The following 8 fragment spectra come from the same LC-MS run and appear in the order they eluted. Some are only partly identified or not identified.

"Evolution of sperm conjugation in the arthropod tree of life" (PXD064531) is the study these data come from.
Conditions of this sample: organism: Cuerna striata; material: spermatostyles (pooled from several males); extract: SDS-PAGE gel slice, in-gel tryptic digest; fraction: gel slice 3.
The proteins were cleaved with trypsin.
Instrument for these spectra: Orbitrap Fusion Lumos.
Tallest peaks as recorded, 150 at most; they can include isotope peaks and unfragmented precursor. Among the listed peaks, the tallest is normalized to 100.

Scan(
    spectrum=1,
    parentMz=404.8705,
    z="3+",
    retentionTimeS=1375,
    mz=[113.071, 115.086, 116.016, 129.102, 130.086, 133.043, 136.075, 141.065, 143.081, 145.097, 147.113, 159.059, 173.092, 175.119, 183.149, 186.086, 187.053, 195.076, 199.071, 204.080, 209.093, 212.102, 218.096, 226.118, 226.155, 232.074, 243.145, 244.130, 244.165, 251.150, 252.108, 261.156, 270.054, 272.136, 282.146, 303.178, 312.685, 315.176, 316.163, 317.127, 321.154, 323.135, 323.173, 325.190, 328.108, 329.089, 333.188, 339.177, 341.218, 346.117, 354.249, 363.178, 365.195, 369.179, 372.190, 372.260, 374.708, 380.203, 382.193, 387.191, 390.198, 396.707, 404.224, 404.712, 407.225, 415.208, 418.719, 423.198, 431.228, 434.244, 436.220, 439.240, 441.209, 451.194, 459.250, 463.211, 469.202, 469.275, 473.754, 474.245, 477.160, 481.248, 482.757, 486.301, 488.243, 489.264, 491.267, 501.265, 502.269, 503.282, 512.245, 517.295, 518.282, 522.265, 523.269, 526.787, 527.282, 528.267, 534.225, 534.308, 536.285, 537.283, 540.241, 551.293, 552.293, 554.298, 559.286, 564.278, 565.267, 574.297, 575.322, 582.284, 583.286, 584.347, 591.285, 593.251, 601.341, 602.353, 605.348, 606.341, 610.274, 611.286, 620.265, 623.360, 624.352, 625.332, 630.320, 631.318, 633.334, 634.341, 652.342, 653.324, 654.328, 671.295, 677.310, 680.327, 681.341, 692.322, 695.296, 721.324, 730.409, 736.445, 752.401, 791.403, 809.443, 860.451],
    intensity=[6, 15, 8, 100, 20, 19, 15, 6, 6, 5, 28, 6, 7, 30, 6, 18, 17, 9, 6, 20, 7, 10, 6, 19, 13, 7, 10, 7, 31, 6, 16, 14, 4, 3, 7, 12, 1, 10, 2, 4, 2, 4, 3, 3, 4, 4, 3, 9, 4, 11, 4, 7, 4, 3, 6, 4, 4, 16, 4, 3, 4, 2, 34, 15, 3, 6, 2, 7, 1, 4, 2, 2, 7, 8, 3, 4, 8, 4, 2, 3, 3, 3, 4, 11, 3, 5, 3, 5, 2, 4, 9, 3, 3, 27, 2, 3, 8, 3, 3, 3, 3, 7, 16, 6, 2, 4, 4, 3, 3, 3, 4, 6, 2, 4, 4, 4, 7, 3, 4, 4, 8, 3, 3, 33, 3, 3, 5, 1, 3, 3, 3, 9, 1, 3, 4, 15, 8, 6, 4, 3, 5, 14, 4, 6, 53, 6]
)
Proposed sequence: C[+57.0215]ANMLHNKPK
Posterior probability: 99%
Runners-up: n/a
Modified residues: carbamidomethylation on C1; Theoretical neutral mass: 1211.5903 Da; Precursor mass error: -0.5 ppm; Matched intensity: 32%; Cleavages seen: 9 of 9
Peak annotations:
129.102 y1-H2O+
130.086 y1-NH3+
133.043 a1+
147.113 y1+
204.080 a2+
226.155 y2-H2O+
232.074 b2+
244.165 y2+
317.127 internal ANM
328.108 b3-H2O+
329.089 b3-NH3+
346.117 b3+
354.249 y3-H2O+
365.195 internal LHN
372.260 y3+
380.203 internal HNK
382.193 internal MLH
434.244 y7++
469.275 y4-NH3+
477.160 b4+
482.757 y8-NH3++
486.301 y4+
491.267 y8++
526.787 y9++
623.360 y5+
736.445 y6+

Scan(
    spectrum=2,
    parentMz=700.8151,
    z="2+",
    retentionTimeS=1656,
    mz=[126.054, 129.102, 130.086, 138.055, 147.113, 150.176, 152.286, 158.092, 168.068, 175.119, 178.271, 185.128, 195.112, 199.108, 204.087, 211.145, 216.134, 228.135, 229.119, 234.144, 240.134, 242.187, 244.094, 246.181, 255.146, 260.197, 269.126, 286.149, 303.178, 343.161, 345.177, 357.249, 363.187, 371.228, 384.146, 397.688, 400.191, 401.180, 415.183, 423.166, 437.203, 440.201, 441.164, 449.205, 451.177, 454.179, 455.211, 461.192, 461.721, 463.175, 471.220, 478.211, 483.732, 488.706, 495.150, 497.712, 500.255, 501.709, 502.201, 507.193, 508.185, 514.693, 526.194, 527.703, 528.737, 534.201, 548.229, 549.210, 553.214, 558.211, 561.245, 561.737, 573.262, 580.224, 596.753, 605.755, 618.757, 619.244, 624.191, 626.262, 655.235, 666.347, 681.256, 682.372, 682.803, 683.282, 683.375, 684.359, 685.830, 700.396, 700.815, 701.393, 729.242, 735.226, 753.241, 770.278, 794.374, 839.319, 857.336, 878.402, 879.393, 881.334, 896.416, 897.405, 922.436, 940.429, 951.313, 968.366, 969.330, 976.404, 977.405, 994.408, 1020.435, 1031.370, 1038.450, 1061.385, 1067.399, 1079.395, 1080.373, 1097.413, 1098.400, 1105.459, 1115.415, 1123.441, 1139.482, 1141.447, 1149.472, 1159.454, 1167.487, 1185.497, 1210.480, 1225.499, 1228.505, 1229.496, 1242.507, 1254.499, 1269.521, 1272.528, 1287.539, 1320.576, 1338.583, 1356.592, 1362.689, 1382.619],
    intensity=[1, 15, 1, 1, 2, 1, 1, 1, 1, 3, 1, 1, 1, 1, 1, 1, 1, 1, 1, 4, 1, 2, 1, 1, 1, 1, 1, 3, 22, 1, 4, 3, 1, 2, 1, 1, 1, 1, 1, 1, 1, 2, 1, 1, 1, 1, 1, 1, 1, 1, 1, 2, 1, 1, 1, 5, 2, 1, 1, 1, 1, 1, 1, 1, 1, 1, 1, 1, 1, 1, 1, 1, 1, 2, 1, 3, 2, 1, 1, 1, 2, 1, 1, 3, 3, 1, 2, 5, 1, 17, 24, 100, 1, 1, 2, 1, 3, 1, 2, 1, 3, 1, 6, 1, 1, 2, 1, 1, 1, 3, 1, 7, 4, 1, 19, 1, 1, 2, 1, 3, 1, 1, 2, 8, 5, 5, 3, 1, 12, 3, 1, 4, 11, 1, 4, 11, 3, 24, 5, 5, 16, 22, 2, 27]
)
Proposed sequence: LKEEGAGVTDESK, carrying a calcium ion in place of two protons (+37.947 Da) at an undetermined site
Posterior probability: 90%
Runners-up: n/a
Peak annotations:
129.102 y1-H2O+
130.086 y1-NH3+
147.113 y1+
216.134 y2-H2O+
228.135 internal AGV
234.144 y2+
242.187 b2+
345.177 y3-H2O+
363.187 y3+
371.228 b3+
461.192 y4-NH3+
478.211 y4+
507.193 y10-NH3++
561.245 y5-H2O+
580.224 y11++
618.757 b12-H2O++
619.244 b12-NH3++
700.815 precursor++
1020.435 b10-H2O+
1038.450 b10+
1139.482 a11+
1141.447 y11-H2O+
1149.472 b11-H2O+
1159.454 y11+
1167.487 b11+
1254.499 b12+
1269.521 y12-H2O+
1287.539 y12+

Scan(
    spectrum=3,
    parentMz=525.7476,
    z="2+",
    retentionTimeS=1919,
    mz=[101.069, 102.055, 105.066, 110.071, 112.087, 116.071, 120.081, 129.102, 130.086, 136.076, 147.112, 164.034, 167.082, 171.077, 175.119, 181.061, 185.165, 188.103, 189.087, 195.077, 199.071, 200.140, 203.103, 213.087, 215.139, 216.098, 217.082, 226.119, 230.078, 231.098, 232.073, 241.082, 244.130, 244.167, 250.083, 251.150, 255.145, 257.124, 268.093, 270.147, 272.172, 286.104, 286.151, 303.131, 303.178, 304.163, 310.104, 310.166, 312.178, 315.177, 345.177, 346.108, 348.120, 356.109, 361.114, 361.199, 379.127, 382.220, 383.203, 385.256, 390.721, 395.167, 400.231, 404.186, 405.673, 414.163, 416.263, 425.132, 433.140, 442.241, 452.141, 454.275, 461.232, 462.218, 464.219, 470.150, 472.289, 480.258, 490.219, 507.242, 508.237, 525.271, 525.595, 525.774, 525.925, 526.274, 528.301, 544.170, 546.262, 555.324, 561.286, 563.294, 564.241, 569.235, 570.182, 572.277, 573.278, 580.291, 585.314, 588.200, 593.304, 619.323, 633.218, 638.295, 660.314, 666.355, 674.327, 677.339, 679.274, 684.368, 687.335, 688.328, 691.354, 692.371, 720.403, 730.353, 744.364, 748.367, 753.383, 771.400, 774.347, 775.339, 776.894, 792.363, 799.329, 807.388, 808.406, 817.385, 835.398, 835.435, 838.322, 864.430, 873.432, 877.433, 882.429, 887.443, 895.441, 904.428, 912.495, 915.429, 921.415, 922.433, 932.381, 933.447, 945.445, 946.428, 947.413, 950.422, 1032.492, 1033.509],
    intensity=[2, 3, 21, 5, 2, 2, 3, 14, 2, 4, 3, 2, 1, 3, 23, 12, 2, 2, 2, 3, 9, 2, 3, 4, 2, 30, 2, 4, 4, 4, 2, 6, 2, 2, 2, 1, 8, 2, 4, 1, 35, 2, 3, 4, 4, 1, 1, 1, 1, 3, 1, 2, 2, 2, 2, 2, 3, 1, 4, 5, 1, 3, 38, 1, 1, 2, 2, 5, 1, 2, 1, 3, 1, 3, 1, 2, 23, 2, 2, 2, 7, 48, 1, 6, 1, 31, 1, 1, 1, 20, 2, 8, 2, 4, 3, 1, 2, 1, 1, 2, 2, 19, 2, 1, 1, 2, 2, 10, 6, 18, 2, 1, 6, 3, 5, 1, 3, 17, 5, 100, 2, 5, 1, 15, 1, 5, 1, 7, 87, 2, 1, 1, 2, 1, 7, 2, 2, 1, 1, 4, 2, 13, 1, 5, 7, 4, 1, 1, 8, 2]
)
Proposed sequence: SQSEM[+15.9949]SLPR
Posterior probability: 75%
Runners-up: something else, probability 25%
Peak annotations:
102.055 imm E
112.087 imm R-NH3
175.119 y1+
188.103 a2+
199.071 b2-NH3+
216.098 b2+
255.145 y2-NH3+
272.172 y2+
286.104 b3-NH3+
303.131 b3+
310.166 y5++
385.256 y3+
414.163 b4-H2O+
454.275 y4-H2O+
472.289 y4+
555.324 y5-CH4SO+
619.323 y5+
684.368 y6-CH4SO+
730.353 y6-H2O+
748.367 y6+
771.400 y7-CH4SO+
817.385 y7-H2O+
835.398 y7+
945.445 y8-H2O+
946.428 y8-NH3+

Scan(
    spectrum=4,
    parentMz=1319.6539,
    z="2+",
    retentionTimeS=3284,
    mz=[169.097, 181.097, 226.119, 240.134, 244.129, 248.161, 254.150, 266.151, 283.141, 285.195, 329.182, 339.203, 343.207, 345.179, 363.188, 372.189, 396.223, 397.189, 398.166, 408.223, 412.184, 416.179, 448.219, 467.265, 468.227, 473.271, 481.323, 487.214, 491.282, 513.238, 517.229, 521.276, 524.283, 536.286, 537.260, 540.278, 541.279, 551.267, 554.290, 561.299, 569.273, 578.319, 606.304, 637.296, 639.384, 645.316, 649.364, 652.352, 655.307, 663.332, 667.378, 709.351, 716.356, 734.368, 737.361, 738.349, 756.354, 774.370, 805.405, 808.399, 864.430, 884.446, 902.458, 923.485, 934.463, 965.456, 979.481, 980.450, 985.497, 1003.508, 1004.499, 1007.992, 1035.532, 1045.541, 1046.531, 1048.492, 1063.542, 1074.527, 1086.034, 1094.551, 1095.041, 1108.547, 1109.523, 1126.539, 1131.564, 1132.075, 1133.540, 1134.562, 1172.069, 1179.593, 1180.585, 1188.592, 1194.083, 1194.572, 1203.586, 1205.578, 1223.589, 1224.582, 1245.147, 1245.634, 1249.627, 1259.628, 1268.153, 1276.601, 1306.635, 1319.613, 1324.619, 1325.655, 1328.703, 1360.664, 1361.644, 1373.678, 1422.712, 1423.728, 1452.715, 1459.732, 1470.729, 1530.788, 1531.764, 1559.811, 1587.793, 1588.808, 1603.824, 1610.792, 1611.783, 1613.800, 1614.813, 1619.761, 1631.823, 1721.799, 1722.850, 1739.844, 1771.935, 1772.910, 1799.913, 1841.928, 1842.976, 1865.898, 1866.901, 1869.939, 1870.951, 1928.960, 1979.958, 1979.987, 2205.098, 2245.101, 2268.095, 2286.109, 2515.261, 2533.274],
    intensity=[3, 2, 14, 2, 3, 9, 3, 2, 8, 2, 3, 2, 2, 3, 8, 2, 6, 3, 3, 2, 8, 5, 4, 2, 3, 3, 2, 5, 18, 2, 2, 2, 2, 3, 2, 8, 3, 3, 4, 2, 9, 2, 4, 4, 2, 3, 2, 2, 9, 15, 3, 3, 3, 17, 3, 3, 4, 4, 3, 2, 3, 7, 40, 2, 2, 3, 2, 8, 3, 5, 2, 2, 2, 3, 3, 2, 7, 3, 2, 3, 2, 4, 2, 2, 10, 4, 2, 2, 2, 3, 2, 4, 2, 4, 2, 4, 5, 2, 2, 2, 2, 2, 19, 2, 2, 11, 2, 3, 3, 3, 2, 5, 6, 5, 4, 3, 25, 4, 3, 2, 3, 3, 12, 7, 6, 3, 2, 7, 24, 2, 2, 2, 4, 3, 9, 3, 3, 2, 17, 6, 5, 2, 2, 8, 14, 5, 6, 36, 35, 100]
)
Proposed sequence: not identified

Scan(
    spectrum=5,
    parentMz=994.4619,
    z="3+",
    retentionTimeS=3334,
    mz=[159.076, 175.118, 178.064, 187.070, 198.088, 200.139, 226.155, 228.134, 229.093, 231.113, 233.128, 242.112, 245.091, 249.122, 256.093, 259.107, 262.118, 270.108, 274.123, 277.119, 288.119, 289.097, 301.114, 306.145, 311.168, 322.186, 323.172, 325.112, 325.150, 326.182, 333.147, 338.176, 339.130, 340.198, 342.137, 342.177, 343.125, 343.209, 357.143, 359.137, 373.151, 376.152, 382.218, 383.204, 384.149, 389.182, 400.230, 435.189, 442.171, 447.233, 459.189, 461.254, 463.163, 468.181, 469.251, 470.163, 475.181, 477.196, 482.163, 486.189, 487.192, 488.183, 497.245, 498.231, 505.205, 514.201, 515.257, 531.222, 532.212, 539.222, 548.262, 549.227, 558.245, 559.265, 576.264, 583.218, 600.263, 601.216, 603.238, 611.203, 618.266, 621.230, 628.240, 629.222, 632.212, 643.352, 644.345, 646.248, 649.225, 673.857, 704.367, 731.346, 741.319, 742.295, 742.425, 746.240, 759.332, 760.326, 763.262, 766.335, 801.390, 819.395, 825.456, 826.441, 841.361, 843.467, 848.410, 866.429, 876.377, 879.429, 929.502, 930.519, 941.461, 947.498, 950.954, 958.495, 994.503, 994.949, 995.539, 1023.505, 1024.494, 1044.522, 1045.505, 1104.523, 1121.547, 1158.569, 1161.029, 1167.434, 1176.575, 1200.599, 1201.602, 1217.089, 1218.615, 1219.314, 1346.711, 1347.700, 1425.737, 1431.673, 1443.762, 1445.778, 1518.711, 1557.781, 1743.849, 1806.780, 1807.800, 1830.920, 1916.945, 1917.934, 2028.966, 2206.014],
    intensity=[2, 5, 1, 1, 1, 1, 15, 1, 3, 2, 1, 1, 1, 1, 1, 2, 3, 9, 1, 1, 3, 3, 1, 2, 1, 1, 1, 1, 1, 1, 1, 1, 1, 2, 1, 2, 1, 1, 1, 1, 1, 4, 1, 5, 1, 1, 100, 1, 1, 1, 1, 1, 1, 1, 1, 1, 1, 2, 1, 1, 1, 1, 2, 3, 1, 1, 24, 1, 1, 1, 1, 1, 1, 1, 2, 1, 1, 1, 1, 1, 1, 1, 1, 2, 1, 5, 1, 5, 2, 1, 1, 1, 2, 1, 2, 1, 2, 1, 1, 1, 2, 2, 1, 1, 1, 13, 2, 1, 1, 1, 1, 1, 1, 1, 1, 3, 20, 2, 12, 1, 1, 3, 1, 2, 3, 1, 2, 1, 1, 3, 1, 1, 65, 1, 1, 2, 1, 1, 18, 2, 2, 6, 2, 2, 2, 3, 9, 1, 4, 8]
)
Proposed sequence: GTEFNNLC[+57.0215]QSSGENPKPYDTVKDGPGR[+14.0157]
Posterior probability: 55%
Runners-up: something else, probability 45%
Peak annotations:
159.076 b2+
187.070 internal GE
200.139 internal NL-CO
226.155 internal PK
228.134 internal NL
229.093 internal NN
249.122 y5-H2O++
259.107 internal EF-H2O
262.118 internal FN
270.108 b3-H2O+
274.123 internal LC[+57.0215]
277.119 internal EF
288.119 b3+
289.097 internal C[+57.0215]Q
301.114 internal GEN
326.182 y3-NH3+
340.198 internal NPK
342.177 internal NNL
343.209 y3+
376.152 internal PYD
382.218 y4-H2O+
383.204 y4-NH3+
400.230 y4+
435.189 b4+
463.163 internal C[+57.0215]QSS
477.196 internal PYDT
497.245 y5-H2O+
498.231 y5-NH3+
505.205 internal EFNN
515.257 y5+
531.222 b5-H2O+
532.212 b5-NH3+
549.227 b5+
576.264 internal PYDTV
643.352 y6+
646.248 b6-NH3+
673.857 y12++
742.425 y7+
759.332 b7-NH3+
825.456 y8-H2O+
826.441 y8-NH3+
843.467 y8+
941.461 y9-NH3+
950.954 y18-NH3++
958.495 y9+
1023.505 y19++
1104.523 y10-NH3+
1121.547 y10+
1161.029 b21-H2O++
1200.599 y11-H2O+
1201.602 y11-H2O+ isotope
1217.089 y22++
1218.615 y11+
1346.711 y12+
1425.737 y13-H2O+
1443.762 y13+
1557.781 y14+
1743.849 y16+
1830.920 y17+
2028.966 y19-NH3+
2206.014 y20+

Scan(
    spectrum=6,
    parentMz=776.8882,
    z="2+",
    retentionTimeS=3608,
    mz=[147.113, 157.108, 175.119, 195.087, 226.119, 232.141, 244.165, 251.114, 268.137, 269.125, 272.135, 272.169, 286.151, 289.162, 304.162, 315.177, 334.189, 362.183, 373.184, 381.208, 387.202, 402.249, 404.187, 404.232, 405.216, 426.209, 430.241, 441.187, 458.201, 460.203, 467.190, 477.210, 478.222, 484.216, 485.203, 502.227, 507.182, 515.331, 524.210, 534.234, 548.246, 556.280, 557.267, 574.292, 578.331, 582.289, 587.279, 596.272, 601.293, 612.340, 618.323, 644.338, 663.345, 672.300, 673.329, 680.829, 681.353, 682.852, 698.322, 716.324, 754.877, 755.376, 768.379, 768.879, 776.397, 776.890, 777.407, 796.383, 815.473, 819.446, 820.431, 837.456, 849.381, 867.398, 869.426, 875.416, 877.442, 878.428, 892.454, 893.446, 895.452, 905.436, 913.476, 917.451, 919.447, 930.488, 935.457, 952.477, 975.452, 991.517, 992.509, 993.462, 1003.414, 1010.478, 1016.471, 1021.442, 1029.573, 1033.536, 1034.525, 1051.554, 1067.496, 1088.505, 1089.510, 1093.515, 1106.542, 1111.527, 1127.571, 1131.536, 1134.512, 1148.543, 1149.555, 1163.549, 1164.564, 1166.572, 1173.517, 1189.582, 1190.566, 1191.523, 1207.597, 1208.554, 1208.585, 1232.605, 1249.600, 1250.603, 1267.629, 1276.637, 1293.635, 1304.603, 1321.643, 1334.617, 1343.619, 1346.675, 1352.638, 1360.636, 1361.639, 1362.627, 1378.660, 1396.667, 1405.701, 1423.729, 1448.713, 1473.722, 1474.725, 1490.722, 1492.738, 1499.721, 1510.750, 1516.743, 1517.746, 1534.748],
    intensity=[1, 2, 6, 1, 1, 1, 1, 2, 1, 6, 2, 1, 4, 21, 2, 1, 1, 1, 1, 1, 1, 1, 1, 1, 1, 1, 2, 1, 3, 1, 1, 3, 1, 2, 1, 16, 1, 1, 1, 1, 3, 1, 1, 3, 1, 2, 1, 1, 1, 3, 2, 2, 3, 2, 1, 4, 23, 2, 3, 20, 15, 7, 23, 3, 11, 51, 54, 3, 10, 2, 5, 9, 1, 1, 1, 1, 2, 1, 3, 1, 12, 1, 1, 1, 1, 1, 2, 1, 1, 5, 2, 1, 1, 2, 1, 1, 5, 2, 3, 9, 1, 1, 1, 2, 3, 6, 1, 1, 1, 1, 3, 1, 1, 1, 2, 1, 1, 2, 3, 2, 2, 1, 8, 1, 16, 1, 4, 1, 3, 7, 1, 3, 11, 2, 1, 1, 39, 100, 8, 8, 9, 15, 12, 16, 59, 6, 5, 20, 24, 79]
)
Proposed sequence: ERTDVDVSNLGIGR, carrying a sodium ion in place of a proton (+21.982 Da) at an undetermined site
Posterior probability: 90%
Runners-up: n/a
Peak annotations:
157.108 y1-H2O+
175.119 y1+
232.141 y2+
268.137 b2-H2O+
269.125 b2-NH3+
286.151 b2+
373.184 internal RTD
387.202 b3+
402.249 y4+
484.216 b4-H2O+
485.203 b4-NH3+
502.227 b4+
515.331 y5+
596.272 b11-NH3++
601.293 b5+
680.829 b13-H2O++
768.379 precursor-NH3++
768.879 precursor-NH3++ isotope
776.890 precursor++
815.473 y8+
935.457 y9-NH3+
952.477 y9+
1033.536 y10-H2O+
1034.525 y10-NH3+
1051.554 y10+
1134.512 b10-NH3+
1149.555 y11-NH3+
1166.572 y11+
1191.523 b11-NH3+
1208.554 b11+
1267.629 y12+
1293.635 a12+
1304.603 b12-NH3+
1321.643 b12+
1360.636 b13-H2O+
1361.639 b13-H2O+ isotope
1378.660 b13+
1423.729 y13+

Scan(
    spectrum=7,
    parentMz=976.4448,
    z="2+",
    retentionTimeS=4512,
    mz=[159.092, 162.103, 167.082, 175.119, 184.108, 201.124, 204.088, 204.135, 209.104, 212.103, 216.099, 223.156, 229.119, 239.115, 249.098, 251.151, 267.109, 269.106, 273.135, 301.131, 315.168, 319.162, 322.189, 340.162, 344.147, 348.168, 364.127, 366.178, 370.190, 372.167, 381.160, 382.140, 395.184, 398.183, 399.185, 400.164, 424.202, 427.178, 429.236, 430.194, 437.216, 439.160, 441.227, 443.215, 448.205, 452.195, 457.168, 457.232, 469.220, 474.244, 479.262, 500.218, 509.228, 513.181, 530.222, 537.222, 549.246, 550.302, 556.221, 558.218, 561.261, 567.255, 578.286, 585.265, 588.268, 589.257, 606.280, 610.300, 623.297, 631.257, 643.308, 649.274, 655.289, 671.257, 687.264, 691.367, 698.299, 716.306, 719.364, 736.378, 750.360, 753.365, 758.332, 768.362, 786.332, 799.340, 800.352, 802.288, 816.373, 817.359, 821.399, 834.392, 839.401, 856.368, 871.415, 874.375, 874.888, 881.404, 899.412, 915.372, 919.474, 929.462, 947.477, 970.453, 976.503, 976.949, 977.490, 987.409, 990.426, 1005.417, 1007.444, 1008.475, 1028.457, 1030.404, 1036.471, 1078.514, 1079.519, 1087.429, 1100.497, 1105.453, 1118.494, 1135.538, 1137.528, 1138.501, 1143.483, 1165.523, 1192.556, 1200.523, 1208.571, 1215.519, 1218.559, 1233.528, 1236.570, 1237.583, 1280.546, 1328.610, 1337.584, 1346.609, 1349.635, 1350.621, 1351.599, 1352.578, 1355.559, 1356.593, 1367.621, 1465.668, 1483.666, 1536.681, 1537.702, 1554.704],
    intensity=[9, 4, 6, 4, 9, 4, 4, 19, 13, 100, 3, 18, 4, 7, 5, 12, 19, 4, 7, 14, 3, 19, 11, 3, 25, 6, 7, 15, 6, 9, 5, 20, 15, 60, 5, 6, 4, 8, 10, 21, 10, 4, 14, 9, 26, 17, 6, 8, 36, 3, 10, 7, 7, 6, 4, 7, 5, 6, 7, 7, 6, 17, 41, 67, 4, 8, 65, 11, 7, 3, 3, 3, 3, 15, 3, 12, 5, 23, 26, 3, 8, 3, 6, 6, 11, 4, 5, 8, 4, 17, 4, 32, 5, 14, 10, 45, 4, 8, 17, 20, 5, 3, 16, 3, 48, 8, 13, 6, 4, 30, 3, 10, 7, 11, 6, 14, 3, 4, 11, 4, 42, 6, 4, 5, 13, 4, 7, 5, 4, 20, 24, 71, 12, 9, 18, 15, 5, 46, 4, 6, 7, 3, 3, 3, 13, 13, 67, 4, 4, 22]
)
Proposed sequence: PNWAHIDLMGTMHEDGK
Posterior probability: 99%
Runners-up: n/a
Modified residues: none; Theoretical neutral mass: 1950.8717 Da; Precursor mass error: +1.7 ppm; Matched intensity: 69%; Cleavages seen: 14 of 16
Peak annotations:
159.092 imm W
184.108 a2+
201.124 internal ID-CO
204.135 y2+
209.104 internal AH
212.103 b2+
223.156 internal HI-CO
229.119 internal ID
239.115 internal HE-CO
249.098 internal HE-H2O
251.151 internal HI
267.109 internal HE
269.106 internal MH
273.135 internal NW-CO
301.131 internal NW
319.162 y3+
322.189 internal AHI
366.178 internal HID
370.190 a3+
372.167 internal NWA
381.160 b3-NH3+
395.184 internal WAH
398.183 b3+
399.185 b3+ isotope
427.178 internal GTMH
430.194 y4-H2O+
437.216 internal AHID
439.160 internal HEDG
441.227 a4+
448.205 y4+
452.195 b4-NH3+
469.220 b4+
474.244 b8++
479.262 internal HIDL
509.228 internal NWAH
513.181 internal MHED
567.255 y5-H2O+
578.286 a5+
585.265 y5+
588.268 b5-H2O+
589.257 b5-NH3+
606.280 b5+
691.367 a6+
698.299 y6-H2O+
716.306 y6+
719.364 b6+
799.340 y7-H2O+
816.373 b7-H2O+
817.359 y7+
834.392 b7+
856.368 y8-H2O+
874.375 y8+
874.888 b15++
929.462 b8-H2O+
947.477 b8+
987.409 y9-H2O+
1005.417 y9+
1078.514 b9+
1079.519 b9+ isotope
1100.497 y10-H2O+
1118.494 y10+
1135.538 b10+
1215.519 y11-H2O+
1233.528 y11+
1328.610 y12-H2O+
1346.609 y12+
1367.621 b12+
1465.668 y13-H2O+
1483.666 y13+
1554.704 y14+

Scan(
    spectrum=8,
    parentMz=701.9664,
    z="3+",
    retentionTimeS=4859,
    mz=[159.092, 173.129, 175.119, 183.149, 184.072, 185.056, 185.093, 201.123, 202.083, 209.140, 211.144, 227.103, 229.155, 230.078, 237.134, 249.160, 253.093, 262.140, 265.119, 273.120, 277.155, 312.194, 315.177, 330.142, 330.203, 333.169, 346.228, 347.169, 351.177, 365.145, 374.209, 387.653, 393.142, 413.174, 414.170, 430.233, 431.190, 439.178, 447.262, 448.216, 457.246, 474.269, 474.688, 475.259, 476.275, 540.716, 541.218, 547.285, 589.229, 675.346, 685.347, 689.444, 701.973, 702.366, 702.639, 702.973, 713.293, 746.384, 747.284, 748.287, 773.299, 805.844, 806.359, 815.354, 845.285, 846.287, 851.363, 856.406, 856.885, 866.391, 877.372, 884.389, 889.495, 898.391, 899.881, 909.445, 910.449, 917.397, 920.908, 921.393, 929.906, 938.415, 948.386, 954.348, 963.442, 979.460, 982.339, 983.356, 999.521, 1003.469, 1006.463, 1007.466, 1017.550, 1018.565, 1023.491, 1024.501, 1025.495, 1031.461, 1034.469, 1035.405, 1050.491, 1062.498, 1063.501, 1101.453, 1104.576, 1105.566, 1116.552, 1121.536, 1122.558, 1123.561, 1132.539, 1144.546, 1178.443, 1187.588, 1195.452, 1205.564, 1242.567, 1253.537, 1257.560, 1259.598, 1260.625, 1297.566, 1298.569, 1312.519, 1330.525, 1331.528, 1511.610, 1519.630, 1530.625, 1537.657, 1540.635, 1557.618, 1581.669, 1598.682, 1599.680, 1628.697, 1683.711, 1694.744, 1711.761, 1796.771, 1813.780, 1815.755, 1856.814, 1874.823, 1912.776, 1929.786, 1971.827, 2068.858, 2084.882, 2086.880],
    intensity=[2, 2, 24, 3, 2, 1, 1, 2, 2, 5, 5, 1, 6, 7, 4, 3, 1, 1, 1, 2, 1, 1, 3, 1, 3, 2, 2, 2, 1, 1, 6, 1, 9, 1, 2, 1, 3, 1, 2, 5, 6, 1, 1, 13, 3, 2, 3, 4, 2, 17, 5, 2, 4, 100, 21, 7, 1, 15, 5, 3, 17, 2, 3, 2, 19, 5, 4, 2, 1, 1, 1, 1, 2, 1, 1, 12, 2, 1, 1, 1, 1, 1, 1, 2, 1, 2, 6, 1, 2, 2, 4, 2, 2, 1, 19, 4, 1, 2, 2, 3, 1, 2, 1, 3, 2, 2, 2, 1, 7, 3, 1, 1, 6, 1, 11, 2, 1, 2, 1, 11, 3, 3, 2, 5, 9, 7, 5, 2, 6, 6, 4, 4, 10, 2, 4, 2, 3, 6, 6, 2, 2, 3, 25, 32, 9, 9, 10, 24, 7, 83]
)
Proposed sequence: NDYIWDHVNYAGAVTGDR plus a calcium ion in place of two protons (+37.947 Da), site not determined
Posterior probability: 90%
Runners-up: n/a
Peak annotations:
159.092 imm W
173.129 internal VT-CO
175.119 y1+
201.123 internal VT
202.083 a2+
209.140 internal HV-CO
230.078 b2+
237.134 internal HV
249.160 internal YI-CO
273.120 y2-NH3+
277.155 internal YI
330.142 y3-NH3+
347.169 y3+
351.177 internal HVN
365.145 a3+
393.142 b3+
431.190 y4-NH3+
448.216 y4+
547.285 y5+
589.229 b9-H2O++
675.346 y7+
701.973 precursor+++
746.384 y8+
845.285 b6+
846.287 b6+ isotope
909.445 y9+
910.449 y9+ isotope
954.348 a7+
982.339 b7+
1006.463 y10-NH3+
1007.466 y10-NH3+ isotope
1023.491 y10+
1024.501 y10+ isotope
1122.558 y11+
1123.561 y11+ isotope
1195.452 b9+
1557.618 b13+
1598.682 y14+
1694.744 y15-NH3+
1711.761 y15+
1856.814 y16-H2O+
1874.823 y16+
1929.786 b17+
1971.827 y17-H2O+